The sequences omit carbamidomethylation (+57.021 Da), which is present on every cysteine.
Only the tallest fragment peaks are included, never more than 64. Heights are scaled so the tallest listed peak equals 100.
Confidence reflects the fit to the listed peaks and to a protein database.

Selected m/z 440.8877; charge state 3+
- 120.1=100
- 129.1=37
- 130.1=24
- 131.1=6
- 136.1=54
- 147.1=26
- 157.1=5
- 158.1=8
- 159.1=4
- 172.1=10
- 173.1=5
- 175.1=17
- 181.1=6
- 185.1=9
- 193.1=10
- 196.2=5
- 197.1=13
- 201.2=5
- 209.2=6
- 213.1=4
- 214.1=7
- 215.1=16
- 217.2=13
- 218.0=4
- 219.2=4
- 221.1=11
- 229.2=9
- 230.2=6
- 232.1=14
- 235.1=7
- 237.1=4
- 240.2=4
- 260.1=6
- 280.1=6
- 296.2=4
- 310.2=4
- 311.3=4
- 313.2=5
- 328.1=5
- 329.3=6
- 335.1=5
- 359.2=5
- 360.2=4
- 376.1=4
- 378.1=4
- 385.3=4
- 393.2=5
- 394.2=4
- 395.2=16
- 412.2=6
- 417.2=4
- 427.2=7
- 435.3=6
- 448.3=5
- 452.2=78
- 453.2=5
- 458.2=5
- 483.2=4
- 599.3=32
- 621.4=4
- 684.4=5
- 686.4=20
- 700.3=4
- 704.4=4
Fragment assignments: imm F 120.1 | imm Y 136.1 | y1-H2O 157.1 | y1-NH3 158.1 | y1 175.1 | b2-NH3 213.1 | y2-H2O 214.1 | y2-NH3 215.1 | y2 232.1 | b3 329.3 | y3 395.2 | y4 452.2 | y4 isotope 453.2 | b4 458.2 | y5 599.3 | b5 621.4 | y6 700.3
ID: TKVEYTFGYGR
How sure: almost certain
Chemical formula: C61H89N15O18 | Matched intensity: 51% | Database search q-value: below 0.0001 | Measured neutral mass: 1319.641 Da | Order taken from the database: T1-V3

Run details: This sample is of Prymnesium parvum origin. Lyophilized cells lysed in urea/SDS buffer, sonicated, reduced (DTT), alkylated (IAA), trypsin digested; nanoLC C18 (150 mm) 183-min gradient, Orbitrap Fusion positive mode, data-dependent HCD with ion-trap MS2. The sample: strain: 12B1; material: lyophilized cell pellet; extract: tryptic peptides (urea/SDS lysate). Proteolysis: trypsin. Note that the data were acquired on Orbitrap Fusion with HCD fragmentation. Low-resolution MS/MS; allow 0.5 m/z on fragment masses.